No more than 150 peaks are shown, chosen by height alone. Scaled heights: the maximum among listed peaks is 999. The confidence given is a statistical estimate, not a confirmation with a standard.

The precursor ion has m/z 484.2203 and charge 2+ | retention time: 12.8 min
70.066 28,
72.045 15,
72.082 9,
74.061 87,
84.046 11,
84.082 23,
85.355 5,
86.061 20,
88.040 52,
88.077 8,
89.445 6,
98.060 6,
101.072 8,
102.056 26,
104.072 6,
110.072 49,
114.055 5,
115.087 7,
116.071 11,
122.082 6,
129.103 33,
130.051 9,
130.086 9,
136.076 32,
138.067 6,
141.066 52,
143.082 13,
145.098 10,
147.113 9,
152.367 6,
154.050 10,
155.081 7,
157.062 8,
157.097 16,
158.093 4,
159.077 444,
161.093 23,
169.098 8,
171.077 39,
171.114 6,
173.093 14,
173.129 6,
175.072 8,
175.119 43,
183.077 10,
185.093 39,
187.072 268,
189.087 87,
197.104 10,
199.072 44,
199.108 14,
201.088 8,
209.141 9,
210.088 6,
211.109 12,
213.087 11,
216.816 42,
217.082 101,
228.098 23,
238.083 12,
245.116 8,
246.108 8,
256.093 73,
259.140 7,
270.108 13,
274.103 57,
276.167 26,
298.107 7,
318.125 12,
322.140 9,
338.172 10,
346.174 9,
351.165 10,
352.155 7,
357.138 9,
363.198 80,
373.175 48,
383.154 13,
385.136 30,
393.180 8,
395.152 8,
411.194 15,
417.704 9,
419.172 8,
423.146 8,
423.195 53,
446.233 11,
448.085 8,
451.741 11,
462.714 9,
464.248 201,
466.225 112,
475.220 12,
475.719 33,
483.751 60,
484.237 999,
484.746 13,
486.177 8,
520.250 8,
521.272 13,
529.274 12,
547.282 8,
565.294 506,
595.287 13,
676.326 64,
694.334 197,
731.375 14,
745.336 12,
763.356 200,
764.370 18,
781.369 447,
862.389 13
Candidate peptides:
  DASETTSTR (99%)
PTMs: none | Calculated monoisotopic mass: 966.4254 Da | Mass error: +0.6 ppm | Share of listed intensity explained: 58% | Bonds covered: 7 of 8 | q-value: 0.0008 | Protein match: E3 ubiquitin/ISG15 ligase TRIM25 (TRIM25, Q14258) | Position in protein: 253-261 | Protein's organism: Homo sapiens | Precursor neutral mass: 966.426 Da | Stretches of unproven order: D1-A2
Annotation: y(1) 175.119, y(2) 276.167, y(3) 363.198, y(4) 464.248, y(5) 565.294, y(6) 694.334, y(7) 781.369, b(2) 187.072, b(3) 274.103, y(1)-NH3 158.093, y(2)-NH3 259.140, y(3)-NH3 346.174, y(4)-H2O 446.233, y(5)-H2O 547.282, y(6)-H2O 676.326, y(7)-H2O 763.356, y(8)-H2O^2 417.704, b(3)-H2O 256.093, b(4)-H2O 385.136, a(1) 88.040, a(2) 159.077, a(3) 246.108, parent-H2O^2 475.220, internal-TS-CO 161.093, internal-TS-H2O 171.077, internal-TS 189.087, internal-SE-H2O 199.072, internal-SE 217.082, imm. T 74.061, imm. E-H2O 84.046, imm. E 102.056

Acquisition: Source species: Homo sapiens. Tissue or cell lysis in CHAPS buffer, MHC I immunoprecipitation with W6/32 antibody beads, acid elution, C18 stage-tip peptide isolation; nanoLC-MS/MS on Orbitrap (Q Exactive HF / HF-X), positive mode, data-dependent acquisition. Conditions of this sample: extract: MHC class I immunoprecipitated peptides. Measurement was carried out with no protease digestion.